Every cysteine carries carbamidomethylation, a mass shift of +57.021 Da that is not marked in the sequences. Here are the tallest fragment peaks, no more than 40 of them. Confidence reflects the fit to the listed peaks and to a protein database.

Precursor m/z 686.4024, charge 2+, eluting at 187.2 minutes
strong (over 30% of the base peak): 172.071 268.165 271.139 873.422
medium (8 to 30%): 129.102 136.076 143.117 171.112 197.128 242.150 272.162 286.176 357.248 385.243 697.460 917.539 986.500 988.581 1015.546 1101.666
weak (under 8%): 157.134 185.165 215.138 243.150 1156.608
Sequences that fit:
1) NGVLAGYPLINLK [90%]
Monoisotopic mass: 1370.7922 Da | Matched intensity: 46% | Backbone bonds with an ion: 5 of 12 | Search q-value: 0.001 | Organism: Pseudomonas putida | Observed mass: 1370.790 Da
Peak assignments: y1-H2O at 129.102; imm Y at 136.076; b2 at 172.071; internal LAG at 242.150; b3 at 271.139; y6 at 697.460; y8 at 917.539; y9 at 988.581; y10 at 1101.666

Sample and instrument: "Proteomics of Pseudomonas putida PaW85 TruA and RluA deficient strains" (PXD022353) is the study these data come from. In terms of species, the sample is from Pseudomonas putida KT2440. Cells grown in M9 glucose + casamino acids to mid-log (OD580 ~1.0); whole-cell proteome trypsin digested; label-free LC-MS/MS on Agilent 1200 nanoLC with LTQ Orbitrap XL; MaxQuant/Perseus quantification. Digestion: trypsin. Recorded on LTQ Orbitrap XL.